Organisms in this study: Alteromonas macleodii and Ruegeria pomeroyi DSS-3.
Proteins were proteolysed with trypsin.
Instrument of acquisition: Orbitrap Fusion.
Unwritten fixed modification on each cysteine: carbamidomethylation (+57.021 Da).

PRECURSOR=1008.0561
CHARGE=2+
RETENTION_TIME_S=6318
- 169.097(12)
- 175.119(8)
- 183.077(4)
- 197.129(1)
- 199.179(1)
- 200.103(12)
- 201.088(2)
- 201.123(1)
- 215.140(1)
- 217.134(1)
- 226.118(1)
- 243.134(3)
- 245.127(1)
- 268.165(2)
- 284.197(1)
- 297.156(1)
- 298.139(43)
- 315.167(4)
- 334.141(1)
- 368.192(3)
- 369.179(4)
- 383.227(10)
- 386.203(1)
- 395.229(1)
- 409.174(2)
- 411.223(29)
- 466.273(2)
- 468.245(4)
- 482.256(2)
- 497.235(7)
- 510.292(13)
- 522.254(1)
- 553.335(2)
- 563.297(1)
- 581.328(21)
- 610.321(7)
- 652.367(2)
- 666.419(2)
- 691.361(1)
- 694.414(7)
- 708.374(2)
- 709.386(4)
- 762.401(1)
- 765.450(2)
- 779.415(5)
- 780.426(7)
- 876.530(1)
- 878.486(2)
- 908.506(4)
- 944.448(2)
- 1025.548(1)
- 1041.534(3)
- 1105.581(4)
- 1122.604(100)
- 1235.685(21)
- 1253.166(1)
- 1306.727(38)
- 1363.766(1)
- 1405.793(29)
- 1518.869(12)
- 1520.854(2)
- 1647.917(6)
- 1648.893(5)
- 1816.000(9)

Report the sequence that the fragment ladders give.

The 2+ precursor at m/z 1008.0561 corresponds to a neutral mass of 2014.098 Da.

Starting from water plus a proton (19.018), the y series reads from the C-terminus:
y1 175.119: +156.101 = R
y3 466.273: +291.154 = a gap (could be K + Y, in either order)
y5 708.374: +242.101 = a gap (could be N + Q, in either order)
y6 779.415: +71.041 = A
y7 878.486: +99.071 = V
y8 1025.548: +147.062 = F
y9 1122.604: +97.056 = P
y10 1235.685: +113.081 = L/I
y11 1306.727: +71.042 = A
y12 1405.793: +99.066 = V
y13 1518.869: +113.076 = L/I
y14 1647.917: +129.048 = E
y16 1816.000: +168.083 = a gap (could be A + P, in either order)
End of the y ladder to MH+: 199.10 = a gap (could be A + Q, in either order)

The b ladder begins at 1.007 (a proton) and is read from the N-terminus:
b2 200.103: +199.096 = a gap (could be A + Q, in either order)
b3 297.156: +97.053 = P
b4 368.192: +71.036 = A
b5 497.235: +129.043 = E
b6 610.321: +113.086 = L/I
b7 709.386: +99.065 = V
b8 780.426: +71.040 = A

What the steps support is <gap 199.096>PAELVALPFVA<gap 242.101><gap 291.154>R; they leave the rest open. L = Leu or Ile.

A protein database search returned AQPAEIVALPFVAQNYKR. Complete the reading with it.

199.096 Da is AQ, whose residues add up to 199.096.
242.101 Da is QN, whose residues add up to 242.102.
291.154 Da is YK, whose residues add up to 291.158.
Whole peptide: calculated 2014.100 Da, measured 2014.098.

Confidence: very strong, 99%
Annotated peaks: 169.097: internal PA, 175.119: y1, 183.077: b2-NH3, 200.103: b2, 201.088: internal AE, 215.140: internal EI-CO, 217.134: internal PF-CO, 226.118: internal QP, 243.134: internal EI, 245.127: internal PF, 284.197: internal IVA, 297.156: b3, 298.139: internal PAE, 368.192: b4, 411.223: internal PAEI, 466.273: y3, 497.235: b5, 510.292: internal PAEIV, 563.297: y4-NH3, 581.328: internal PAEIVA, 610.321: b6, 691.361: y5-NH3, 708.374: y5, 709.386: b7, 779.415: y6, 780.426: b8, 878.486: y7, 908.506: y16^2, 1025.548: y8, 1105.581: y9-NH3, 1122.604: y9, 1235.685: y10, 1306.727: y11, 1405.793: y12, 1518.869: y13, 1647.917: y14, 1816.000: y16